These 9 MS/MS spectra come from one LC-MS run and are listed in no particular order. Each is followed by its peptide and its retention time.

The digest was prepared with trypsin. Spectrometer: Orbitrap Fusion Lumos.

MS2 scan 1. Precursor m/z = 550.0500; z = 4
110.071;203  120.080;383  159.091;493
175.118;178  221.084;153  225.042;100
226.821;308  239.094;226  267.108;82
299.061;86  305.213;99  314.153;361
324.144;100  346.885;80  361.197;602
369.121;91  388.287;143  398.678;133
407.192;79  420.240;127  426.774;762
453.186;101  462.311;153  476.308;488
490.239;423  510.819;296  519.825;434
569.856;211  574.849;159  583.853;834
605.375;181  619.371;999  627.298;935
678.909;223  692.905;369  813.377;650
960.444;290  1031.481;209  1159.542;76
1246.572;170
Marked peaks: y1+ = 175.12; y2+ = 361.20; y3+ = 490.24; y4+ = 627.30; y4++ = 314.15; y5+ = 813.38; y5++ = 407.19; y6+ = 960.44; y7+ = 1031.48; y8+ = 1159.54; y9+ = 1246.57; b1+ = 420.24; b2++ = 426.77; b3++ = 476.31; b4++ = 519.83; b5++ = 583.85; b6++ = 619.37; b7++ = 692.91; y5-NH3++ = 398.68; b4-H2O++ = 510.82; b5-H2O++ = 574.85; internal HE = 267.11; internal WH = 324.14; internal WHE = 453.19; immonium H = 110.07; immonium F = 120.08; immonium W = 159.09; cleaved tag = 305.21
Potential peptides:
- (tmtpro)-DK(tmtpro)VSQAFWHEWR (confidence 0.99)
Retention time: 68.8 min

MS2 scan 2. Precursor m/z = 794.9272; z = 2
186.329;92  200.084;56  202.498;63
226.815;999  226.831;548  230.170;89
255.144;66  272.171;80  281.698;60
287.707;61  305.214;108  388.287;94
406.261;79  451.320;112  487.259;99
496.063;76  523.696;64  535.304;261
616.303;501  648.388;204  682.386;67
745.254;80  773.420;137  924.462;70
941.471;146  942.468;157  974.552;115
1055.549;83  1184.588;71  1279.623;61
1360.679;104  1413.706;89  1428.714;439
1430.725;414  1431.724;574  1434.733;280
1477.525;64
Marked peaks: y2+ = 272.17; y4+ = 487.26; y5+ = 616.30; y8+ = 941.47; b1+ = 406.26; b2+ = 535.30; b3+ = 648.39; y2-NH3+ = 255.14; cleaved tag = 305.21; y8+ M+1 = 942.47
Potential peptides:
- (tmtpro)-TELPIDENTPR (confidence 0.99)
Retention time: 55.3 min

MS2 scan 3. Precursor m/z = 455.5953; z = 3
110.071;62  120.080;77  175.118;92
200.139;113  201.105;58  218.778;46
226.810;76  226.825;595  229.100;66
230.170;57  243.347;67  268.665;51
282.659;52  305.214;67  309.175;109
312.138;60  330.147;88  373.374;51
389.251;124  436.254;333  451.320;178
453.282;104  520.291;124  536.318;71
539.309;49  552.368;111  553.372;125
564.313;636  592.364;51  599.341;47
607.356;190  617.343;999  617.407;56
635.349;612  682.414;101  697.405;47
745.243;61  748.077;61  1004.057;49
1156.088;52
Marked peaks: y1+ = 175.12; y3+ = 389.25; y4+ = 520.29; y5+ = 617.34; y5++ = 309.18; b1+ = 436.25; b2+ = 564.31; b3+ = 635.35; a2+ = 536.32; a3+ = 607.36; internal PM-CO = 201.11; internal PM = 229.10; internal PMT-H2O = 312.14; internal PMT = 330.15; cleaved tag = 305.21
Potential peptides:
- (tmtpro)-MQAIPMTLR (confidence 0.99)
Retention time: 70.5 min

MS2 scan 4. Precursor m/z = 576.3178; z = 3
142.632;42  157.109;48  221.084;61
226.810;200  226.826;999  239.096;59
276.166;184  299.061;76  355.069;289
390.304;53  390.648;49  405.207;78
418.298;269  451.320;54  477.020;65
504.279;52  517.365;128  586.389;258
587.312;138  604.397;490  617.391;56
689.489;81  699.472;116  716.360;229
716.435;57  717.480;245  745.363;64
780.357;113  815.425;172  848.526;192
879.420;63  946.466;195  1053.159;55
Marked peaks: y2+ = 276.17; y3+ = 405.21; y4+ = 504.28; y6+ = 780.36; y7+ = 879.42; b1+ = 418.30; b2+ = 517.37; b3+ = 604.40; b4+ = 717.48; b5+ = 848.53; y1-H2O+ = 157.11; y5-CH4SO+ = 587.31; y6-CH4SO+ = 716.36; y7-CH4SO+ = 815.43; y8-CH4SO+ = 946.47; b3-H2O+ = 586.39; b4-H2O+ = 699.47; a1+ = 390.30; a4+ = 689.49
Potential peptides:
- (tmtpro)-IVSIMVEM(ox)VETR (confidence 0.99)
Retention time: 86.8 min

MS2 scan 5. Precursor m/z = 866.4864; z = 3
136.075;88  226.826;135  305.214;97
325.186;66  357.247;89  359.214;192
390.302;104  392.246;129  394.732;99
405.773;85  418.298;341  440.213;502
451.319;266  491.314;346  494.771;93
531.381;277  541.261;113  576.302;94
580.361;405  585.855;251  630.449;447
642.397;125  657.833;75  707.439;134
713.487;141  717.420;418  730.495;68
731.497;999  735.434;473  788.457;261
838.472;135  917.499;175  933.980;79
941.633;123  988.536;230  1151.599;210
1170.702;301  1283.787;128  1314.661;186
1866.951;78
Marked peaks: y1+ = 451.32; y2+ = 580.36; y3+ = 717.42; y3++ = 359.21; y4+ = 788.46; y4++ = 394.73; y5+ = 917.50; y6+ = 988.54; y6++ = 494.77; y7+ = 1151.60; y7++ = 576.30; y8+ = 1314.66; y8++ = 657.83; y13+ = 1866.95; y13++ = 933.98; b1+ = 418.30; b2+ = 531.38; b3+ = 630.45; b4+ = 731.50; b6+ = 941.63; b8+ = 1170.70; b9+ = 1283.79; b4-H2O+ = 713.49; a1+ = 390.30; internal PIN = 325.19; internal PIND = 440.21; immonium Y = 136.08; cleaved tag = 305.21
Potential peptides:
- (tmtpro)-IIVTPINDIYYAEAHEK(tmtpro) (confidence 0.99)
Retention time: 83.9 min

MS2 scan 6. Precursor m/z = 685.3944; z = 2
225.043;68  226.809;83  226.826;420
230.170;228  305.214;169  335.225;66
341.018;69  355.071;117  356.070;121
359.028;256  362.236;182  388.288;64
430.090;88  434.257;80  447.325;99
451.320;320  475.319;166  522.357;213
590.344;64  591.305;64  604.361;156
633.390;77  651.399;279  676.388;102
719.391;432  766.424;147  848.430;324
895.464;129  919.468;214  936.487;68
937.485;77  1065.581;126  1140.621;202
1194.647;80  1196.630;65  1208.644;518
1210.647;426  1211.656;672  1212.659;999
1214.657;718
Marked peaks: y1+ = 451.32; y2+ = 522.36; y3+ = 651.40; y4+ = 766.42; y5+ = 895.46; b1+ = 362.24; b2+ = 475.32; b3+ = 604.36; b4+ = 719.39; b5+ = 848.43; b6+ = 919.47; y3-H2O+ = 633.39; a2+ = 447.33; p-H2O++ = 676.39; cleaved tag = 305.21
Potential peptides:
- (tmtpro)-GIEDEAK(tmtpro) (confidence 0.99)
Retention time: 44.6 min

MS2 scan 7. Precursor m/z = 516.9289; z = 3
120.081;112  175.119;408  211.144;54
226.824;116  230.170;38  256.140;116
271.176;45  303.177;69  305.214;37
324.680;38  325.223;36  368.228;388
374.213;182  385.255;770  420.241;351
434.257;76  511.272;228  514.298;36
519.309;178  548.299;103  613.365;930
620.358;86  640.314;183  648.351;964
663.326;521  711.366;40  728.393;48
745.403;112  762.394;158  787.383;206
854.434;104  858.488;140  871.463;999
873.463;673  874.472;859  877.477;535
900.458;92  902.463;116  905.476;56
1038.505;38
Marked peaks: y1+ = 175.12; y3+ = 303.18; y4+ = 374.21; y5+ = 511.27; y5++ = 256.14; y6+ = 640.31; y7+ = 787.38; b1+ = 434.26; b2+ = 548.30; b3+ = 663.33; b4+ = 762.39; b6+ = 1038.51; immonium F = 120.08; cleaved tag = 305.21
Potential peptides:
- (tmtpro)-ENDVFEHAGAR (confidence 0.99)
Retention time: 42.2 min

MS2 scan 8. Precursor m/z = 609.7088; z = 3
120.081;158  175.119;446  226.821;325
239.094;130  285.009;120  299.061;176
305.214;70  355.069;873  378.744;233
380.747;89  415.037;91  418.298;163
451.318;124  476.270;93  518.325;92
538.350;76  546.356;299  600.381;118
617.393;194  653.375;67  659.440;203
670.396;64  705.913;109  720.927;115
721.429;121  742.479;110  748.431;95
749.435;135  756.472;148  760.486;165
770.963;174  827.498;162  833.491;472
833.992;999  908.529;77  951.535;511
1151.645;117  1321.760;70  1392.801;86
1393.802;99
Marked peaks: y1+ = 175.12; y5+ = 600.38; y6++ = 378.74; b1+ = 418.30; b3+ = 546.36; b4+ = 659.44; b5+ = 760.49; b11++ = 720.93; y8-NH3+ = 951.54; y8-NH3++ = 476.27; y10-NH3+ = 1151.65; y12-NH3+ = 1321.76; y13-NH3+ = 1392.80; b5-H2O+ = 742.48; cleaved tag = 305.21; b11++ M+1 = 721.43; y13-NH3+ M+1 = 1393.80
Potential peptides:
- (tmtpro)-LAGITVPDRVNVIR (confidence 0.99)
Probable co-eluting peptide: (tmtpro)-VGGVMFYNDSK(tmtpro) (3+, m/z 609.00): y1+ = 451.32; b3+ = 518.33; y2+ = 538.35; b4+ = 617.39; y3+ = 653.38; b5+ = 748.43
Retention time: 70.8 min

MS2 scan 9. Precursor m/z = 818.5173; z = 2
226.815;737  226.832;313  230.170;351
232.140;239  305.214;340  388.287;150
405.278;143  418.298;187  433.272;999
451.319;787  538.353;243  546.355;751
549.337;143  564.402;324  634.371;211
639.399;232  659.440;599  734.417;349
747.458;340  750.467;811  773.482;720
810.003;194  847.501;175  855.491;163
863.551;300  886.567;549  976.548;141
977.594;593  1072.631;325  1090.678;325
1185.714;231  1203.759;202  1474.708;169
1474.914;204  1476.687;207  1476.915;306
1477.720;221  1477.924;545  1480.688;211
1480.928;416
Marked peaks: y1+ = 451.32; y2+ = 564.40; y4+ = 750.47; y5+ = 863.55; y6+ = 977.59; y7+ = 1090.68; y8+ = 1203.76; b1+ = 433.27; b2+ = 546.36; b3+ = 659.44; b4+ = 773.48; b5+ = 886.57; b7+ = 1072.63; b8+ = 1185.71; a1+ = 405.28; p-NH3++ = 810.00; cleaved tag = 305.21
Potential peptides:
- (tmtpro)-QIINIGELK(tmtpro) (confidence 0.99)
Probable co-eluting peptide: (tmtpro)-IMANLETASTNFSQTSK(tmtpro) (3+, m/z 817.77): y2+ = 538.35; b2+ = 549.34; y3+ = 639.40; b4+ = 734.42; b5+ = 847.50; b6+ = 976.55
Retention time: 78.4 min